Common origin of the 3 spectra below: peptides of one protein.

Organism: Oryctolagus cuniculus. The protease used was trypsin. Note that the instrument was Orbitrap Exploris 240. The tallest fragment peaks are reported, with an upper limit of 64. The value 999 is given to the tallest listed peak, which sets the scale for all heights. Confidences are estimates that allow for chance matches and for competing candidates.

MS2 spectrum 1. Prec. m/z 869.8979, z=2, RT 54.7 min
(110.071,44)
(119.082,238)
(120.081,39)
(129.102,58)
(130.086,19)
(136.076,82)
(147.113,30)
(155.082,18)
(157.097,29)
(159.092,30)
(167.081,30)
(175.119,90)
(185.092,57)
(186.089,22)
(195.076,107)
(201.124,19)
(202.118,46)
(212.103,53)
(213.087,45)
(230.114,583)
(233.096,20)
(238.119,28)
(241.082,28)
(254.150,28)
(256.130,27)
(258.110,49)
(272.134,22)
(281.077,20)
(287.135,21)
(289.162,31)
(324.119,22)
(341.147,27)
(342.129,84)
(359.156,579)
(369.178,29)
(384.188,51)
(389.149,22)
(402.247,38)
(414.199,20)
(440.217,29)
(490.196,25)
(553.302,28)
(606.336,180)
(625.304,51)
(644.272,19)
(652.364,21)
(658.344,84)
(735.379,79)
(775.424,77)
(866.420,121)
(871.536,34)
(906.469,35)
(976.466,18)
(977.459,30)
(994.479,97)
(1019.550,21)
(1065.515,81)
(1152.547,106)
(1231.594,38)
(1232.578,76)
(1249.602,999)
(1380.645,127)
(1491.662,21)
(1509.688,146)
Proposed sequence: TQEMPSAQMEGFLNR
Conf.: 99%
Annotated peaks:
175.119	y1
289.162	y2
402.247	y3
606.336	y5
735.379	y6
866.420	y7
994.479	y8
1065.515	y9
1152.547	y10
1249.602	y11
625.304	y11++
1380.645	y12
1509.688	y13
230.114	b2
359.156	b3
490.196	b4
272.134	y2-NH3
976.466	y8-H2O
977.459	y8-NH3
1231.594	y11-H2O
1232.578	y11-NH3
1491.662	y13-H2O
212.103	b2-H2O
213.087	b2-NH3
341.147	b3-H2O
342.129	b3-NH3
202.118	a2
157.097	int. PS-CO
167.081	int. PS-H2O
185.092	int. PS
238.119	int. PSA-H2O
256.130	int. PSA
258.110	int. QE
287.135	int. SAQ
384.188	int. PSAQ
389.149	int. QEM
644.272	int. PSAQME
120.081	Imm-F

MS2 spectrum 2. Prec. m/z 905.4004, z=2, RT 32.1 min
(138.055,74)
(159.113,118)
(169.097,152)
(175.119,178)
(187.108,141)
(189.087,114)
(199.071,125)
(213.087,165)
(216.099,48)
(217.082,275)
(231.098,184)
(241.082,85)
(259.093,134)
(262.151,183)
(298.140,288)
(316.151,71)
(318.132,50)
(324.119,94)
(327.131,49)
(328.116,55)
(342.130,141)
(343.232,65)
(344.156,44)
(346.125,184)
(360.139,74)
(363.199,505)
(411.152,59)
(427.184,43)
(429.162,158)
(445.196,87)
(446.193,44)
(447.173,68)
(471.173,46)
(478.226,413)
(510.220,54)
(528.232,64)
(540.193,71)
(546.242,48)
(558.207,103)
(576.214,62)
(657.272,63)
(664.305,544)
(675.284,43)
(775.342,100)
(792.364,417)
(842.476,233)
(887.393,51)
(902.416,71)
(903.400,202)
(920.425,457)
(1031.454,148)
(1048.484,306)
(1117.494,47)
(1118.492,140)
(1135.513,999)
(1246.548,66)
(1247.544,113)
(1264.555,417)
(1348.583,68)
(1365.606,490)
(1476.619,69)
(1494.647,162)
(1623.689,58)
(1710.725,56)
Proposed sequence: VSEETESQQQWDTSR
Conf.: 99%
Annotated peaks:
175.119	y1
262.151	y2
363.199	y3
478.226	y4
664.305	y5
792.364	y6
920.425	y7
1048.484	y8
1135.513	y9
1264.555	y10
1365.606	y11
1494.647	y12
1623.689	y13
1710.725	y14
187.108	b2
316.151	b3
445.196	b4
546.242	b5
675.284	b6
775.342	y6-NH3
902.416	y7-H2O
903.400	y7-NH3
1031.454	y8-NH3
1117.494	y9-H2O
1118.492	y9-NH3
1246.548	y10-H2O
1348.583	y11-NH3
169.097	b2-H2O
298.140	b3-H2O
427.184	b4-H2O
528.232	b5-H2O
657.272	b6-H2O
159.113	a2
189.087	int. TS
199.071	int. SE-H2O
213.087	int. ET-H2O
216.099	int. SQ
217.082	int. SE
231.098	int. ET
241.082	int. EE-H2O
259.093	int. EE
318.132	int. TES
328.116	int. SEE-H2O
342.130	int. EET-H2O
344.156	int. SQQ
346.125	int. SEE
360.139	int. EET
447.173	int. SEET

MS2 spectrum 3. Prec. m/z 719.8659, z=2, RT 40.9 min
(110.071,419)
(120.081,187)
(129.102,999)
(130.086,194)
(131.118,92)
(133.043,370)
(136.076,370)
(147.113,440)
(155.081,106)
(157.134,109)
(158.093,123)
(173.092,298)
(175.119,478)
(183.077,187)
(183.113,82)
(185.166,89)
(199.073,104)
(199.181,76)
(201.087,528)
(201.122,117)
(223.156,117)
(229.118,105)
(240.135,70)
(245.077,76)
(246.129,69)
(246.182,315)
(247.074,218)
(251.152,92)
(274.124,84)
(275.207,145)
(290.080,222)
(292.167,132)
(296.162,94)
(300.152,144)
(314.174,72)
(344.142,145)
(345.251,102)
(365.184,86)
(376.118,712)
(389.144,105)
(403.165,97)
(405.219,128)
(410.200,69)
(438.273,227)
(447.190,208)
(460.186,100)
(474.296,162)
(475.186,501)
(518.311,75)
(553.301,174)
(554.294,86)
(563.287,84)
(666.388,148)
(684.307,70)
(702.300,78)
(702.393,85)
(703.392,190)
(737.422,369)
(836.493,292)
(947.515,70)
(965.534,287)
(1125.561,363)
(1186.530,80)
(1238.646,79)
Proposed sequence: EALC(cam)EVALDYKK
Conf.: 99%
Annotated peaks:
147.113	y1
275.207	y2
438.273	y3
553.301	y4
666.388	y5
737.422	y6
836.493	y7
965.534	y8
1125.561	y9
563.287	y9++
1238.646	y10
201.087	b2
314.174	b3
129.102	y1-H2O
130.086	y1-NH3
947.515	y8-H2O
183.077	b2-H2O
296.162	b3-H2O
684.307	b6-H2O
173.092	a2
403.165	int. LC(cam)E
460.186	int. C(cam)EVA
133.043	Imm-C(cam)
136.076	Imm-Y

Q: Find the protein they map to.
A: Spectrin beta chain (SPTBN1, G1SN11).